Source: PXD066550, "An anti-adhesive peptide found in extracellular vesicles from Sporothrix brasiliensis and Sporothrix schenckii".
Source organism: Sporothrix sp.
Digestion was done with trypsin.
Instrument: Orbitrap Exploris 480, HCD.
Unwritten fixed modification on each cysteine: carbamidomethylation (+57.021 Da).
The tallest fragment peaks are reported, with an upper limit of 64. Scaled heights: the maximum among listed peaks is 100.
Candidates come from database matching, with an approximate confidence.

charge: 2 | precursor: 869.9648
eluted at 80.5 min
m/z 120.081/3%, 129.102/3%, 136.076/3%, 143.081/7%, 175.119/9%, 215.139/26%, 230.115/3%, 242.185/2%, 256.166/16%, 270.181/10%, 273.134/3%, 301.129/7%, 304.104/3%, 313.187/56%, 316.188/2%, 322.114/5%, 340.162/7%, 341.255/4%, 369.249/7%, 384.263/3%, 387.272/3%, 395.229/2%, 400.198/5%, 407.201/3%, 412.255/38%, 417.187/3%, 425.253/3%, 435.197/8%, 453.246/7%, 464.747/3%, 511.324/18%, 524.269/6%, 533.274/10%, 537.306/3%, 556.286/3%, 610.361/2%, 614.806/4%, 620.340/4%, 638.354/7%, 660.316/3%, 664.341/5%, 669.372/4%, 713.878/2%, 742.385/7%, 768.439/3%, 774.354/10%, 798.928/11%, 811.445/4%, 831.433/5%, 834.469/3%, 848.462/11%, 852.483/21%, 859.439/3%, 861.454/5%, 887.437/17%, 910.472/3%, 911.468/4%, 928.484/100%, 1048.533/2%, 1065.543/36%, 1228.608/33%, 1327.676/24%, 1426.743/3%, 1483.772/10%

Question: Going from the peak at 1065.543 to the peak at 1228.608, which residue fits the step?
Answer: The distance between the peaks is 163.065, which fits the residue mass of tyrosine (Y), 163.063.

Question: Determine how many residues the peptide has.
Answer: Length: 15 residues.

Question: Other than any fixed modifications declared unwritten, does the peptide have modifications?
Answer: Yes. To be listed: carbamylation on the N-terminus.

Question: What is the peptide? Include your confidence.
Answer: (carb)-VIGVVYHPSNNELVR, probability 0.90

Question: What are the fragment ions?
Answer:
- y8, 928.484
- b3, 313.187
- b4, 412.255
- y9, 1065.543
- y10, 1228.608
- y11, 1327.676
- b5, 511.324
- b2, 256.166
- y14^2+, 798.928
- y9^2+, 533.274
- y13, 1483.772
- internal-IGV, 270.181
- y1, 175.119
- b1, 143.081
- internal-IGVV, 369.249
- y13^2+, 742.385
- internal-YH, 301.129
- y9-H2O^2+, 524.269
- y7, 831.433
- y11^2+, 664.341
- prec-NH3^2+, 861.454
- internal-VYH, 400.198
- b7, 811.445
- y10^2+, 614.806
- internal-YH-CO, 273.134
- y3, 387.272
- y12, 1426.743
- imm(Y), 136.076
- y8-H2O, 910.472
- y8^2+, 464.747
- a4, 384.263
- y12^2+, 713.878

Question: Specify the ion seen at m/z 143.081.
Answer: m/z 143.081 is due to b1, that is, the first residue (V), charge 1+.